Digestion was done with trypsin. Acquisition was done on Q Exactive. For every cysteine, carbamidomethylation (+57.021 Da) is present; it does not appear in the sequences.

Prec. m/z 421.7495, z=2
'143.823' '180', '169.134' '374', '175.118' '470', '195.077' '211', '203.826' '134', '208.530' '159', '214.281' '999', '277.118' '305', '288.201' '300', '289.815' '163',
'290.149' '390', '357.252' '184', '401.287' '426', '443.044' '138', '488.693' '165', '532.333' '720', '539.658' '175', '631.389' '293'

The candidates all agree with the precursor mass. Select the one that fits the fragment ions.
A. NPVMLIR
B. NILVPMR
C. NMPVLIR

Candidate A. Matches (b and y ions) = 5 for A, 1 for B and 3 for C.

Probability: 99%
Peak annotations: 175.12 y1, 195.08 b2-NH3, 288.20 y2, 401.29 y3, 532.33 y4, 631.39 y5